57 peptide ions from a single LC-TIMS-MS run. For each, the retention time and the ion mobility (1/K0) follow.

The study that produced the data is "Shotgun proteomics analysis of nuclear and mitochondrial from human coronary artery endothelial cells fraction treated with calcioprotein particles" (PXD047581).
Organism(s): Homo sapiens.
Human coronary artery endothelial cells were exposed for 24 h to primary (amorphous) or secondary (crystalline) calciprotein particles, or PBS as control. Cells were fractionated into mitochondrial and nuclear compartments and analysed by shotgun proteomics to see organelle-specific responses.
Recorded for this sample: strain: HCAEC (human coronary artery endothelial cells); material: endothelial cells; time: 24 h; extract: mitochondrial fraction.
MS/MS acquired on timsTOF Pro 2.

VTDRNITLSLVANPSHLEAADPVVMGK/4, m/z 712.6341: 39.8 min, 1/K0 0.977
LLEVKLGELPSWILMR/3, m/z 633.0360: 51.0 min, 1/K0 0.842
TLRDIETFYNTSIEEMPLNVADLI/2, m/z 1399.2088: 53.7 min, 1/K0 1.390
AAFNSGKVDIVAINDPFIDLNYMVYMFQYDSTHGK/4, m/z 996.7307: 53.1 min, 1/K0 1.162
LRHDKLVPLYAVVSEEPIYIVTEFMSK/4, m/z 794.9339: 52.2 min, 1/K0 0.896
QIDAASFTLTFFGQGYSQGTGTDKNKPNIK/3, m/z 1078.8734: 42.8 min, 1/K0 1.186
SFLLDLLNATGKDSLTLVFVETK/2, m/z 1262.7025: 53.5 min, 1/K0 1.376
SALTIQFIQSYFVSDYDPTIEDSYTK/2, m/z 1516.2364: 51.9 min, 1/K0 1.436
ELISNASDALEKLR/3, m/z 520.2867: 32.0 min, 1/K0 0.830
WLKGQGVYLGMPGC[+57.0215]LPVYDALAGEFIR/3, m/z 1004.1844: 51.7 min, 1/K0 1.050
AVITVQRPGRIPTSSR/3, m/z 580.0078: 15.2 min, 1/K0 0.824
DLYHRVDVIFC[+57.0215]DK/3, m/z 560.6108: 30.6 min, 1/K0 0.808
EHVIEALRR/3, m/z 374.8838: 9.7 min, 1/K0 0.709
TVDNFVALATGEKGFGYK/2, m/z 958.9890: 37.2 min, 1/K0 1.206
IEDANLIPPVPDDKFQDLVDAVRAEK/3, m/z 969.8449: 46.6 min, 1/K0 1.049
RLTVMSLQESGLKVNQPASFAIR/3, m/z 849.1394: 36.8 min, 1/K0 0.978
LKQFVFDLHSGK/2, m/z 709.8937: 22.3 min, 1/K0 0.997
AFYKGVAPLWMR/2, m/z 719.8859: 33.2 min, 1/K0 1.003
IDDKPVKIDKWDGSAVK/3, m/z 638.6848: 17.3 min, 1/K0 0.859
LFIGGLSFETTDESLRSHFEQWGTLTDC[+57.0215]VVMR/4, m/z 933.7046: 50.9 min, 1/K0 1.110
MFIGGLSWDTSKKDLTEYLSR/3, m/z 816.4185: 43.7 min, 1/K0 1.056
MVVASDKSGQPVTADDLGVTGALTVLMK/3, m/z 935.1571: 47.2 min, 1/K0 0.998
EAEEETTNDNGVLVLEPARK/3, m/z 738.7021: 22.9 min, 1/K0 0.986
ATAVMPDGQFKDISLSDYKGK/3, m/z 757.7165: 29.0 min, 1/K0 1.000
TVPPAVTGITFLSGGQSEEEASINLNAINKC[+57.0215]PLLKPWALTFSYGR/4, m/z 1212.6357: 51.8 min, 1/K0 1.187
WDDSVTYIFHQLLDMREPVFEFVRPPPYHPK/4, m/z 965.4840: 52.1 min, 1/K0 1.116
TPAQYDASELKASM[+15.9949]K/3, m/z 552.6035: 12.2 min, 1/K0 0.824
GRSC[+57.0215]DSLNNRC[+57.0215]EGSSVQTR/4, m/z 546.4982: 7.7 min, 1/K0 0.833
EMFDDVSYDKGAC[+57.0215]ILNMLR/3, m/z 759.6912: 46.7 min, 1/K0 0.894
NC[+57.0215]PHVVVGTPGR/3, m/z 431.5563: 10.7 min, 1/K0 0.770
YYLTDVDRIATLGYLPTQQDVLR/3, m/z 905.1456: 47.8 min, 1/K0 1.039
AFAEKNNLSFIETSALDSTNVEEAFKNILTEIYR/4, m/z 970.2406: 53.2 min, 1/K0 0.974
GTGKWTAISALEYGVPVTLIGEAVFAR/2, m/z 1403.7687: 52.4 min, 1/K0 1.440
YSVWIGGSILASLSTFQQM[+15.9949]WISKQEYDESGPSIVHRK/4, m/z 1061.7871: 51.8 min, 1/K0 1.161
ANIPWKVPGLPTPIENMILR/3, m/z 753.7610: 50.8 min, 1/K0 0.912
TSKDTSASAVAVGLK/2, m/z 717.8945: 13.1 min, 1/K0 0.994
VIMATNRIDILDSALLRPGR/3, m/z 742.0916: 41.5 min, 1/K0 0.993
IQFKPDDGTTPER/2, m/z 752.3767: 13.9 min, 1/K0 0.983
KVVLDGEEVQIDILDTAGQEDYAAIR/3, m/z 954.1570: 45.3 min, 1/K0 1.080
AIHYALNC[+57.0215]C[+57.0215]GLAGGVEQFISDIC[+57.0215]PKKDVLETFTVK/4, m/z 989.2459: 50.5 min, 1/K0 1.163
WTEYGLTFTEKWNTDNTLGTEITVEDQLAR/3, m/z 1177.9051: 47.6 min, 1/K0 1.139
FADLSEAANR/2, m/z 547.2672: 16.1 min, 1/K0 0.861
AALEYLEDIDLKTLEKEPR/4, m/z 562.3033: 41.2 min, 1/K0 0.858
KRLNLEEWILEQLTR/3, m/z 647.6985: 48.6 min, 1/K0 0.845
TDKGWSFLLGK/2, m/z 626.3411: 33.2 min, 1/K0 0.939
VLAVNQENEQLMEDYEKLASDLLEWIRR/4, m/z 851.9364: 54.0 min, 1/K0 1.036
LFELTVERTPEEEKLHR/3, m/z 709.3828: 23.4 min, 1/K0 0.966
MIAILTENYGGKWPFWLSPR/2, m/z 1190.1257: 50.7 min, 1/K0 1.354
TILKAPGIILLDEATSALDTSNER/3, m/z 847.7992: 50.3 min, 1/K0 1.023
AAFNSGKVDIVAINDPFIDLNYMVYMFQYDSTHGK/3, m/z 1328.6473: 53.1 min, 1/K0 1.212
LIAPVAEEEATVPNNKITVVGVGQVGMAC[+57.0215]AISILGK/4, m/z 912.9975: 50.7 min, 1/K0 1.170
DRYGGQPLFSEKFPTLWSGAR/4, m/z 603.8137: 41.5 min, 1/K0 0.856
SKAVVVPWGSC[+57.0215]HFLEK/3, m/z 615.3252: 28.4 min, 1/K0 0.892
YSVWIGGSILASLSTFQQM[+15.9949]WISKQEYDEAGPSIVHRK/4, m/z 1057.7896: 52.5 min, 1/K0 1.093
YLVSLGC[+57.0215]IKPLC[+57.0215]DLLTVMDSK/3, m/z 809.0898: 52.1 min, 1/K0 0.966
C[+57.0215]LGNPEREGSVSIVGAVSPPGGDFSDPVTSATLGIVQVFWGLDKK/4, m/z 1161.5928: 53.3 min, 1/K0 1.207
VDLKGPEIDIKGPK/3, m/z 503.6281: 22.4 min, 1/K0 0.808